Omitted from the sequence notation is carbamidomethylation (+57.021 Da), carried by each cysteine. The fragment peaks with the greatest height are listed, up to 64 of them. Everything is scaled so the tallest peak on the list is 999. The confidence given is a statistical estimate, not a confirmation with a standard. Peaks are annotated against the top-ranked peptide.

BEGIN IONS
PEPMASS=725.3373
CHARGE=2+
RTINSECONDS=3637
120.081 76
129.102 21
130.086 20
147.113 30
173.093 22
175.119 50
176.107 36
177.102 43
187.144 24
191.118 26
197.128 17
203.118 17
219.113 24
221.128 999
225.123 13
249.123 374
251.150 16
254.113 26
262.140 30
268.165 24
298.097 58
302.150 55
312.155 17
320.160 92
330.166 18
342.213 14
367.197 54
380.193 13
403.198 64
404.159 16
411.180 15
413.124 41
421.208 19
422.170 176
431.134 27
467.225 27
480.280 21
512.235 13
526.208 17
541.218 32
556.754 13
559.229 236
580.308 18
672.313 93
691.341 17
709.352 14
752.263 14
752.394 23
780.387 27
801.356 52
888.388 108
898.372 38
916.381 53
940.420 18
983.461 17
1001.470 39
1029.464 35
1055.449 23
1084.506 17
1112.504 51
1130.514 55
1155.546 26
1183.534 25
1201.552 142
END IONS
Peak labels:
immonium F	120.081
y1-H2O	129.102
y1-NH3	130.086
y1	147.113
internal FA-CO	191.118
internal FA	219.113
a2	221.128
b2	249.123
internal LH	251.150
y2	262.140
internal HC	298.097
b3-H2O	302.150
internal Q(+0.98)LS-H2O	312.155
b3	320.160
internal Q(+0.98)LS	330.166
internal ELH	380.193
y3-H2O	404.159
internal LHC	411.180
internal HCD	413.124
y3	422.170
internal SELH	467.225
internal LHCD	526.208
y4-H2O	541.218
y9-H2O++	556.754
y4	559.229
y5	672.313
y6	801.356
y7	888.388
y8-H2O	983.461
y8	1001.470
y9-H2O	1112.504
y9	1130.514
y10-H2O	1183.534
y10	1201.552
Shortlist:
1) TFAQ(+0.98)LSELHCDK (prob. 0.99)
PTMs: deamidation on Q4 | Formula: C62H96N16O22S | Precursor mass error: -0.4 ppm | Share of listed intensity explained: 79% | Bonds covered: 10 of 11 | Measured neutral mass: 1448.660 Da | Stretches of unproven order: T1-F2

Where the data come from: This sample is of Homo sapiens origin. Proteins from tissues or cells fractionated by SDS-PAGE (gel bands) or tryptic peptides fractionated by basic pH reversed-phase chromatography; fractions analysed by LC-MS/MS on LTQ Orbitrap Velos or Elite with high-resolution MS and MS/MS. Sample conditions: clinical group: histologically normal; time: fetal; material: brain; extract: basic reversed-phase peptide fractionation; method: basic reversed-phase fractionation, LTQ Orbitrap Elite; fraction: 05. Ion dissociation was performed by HCD.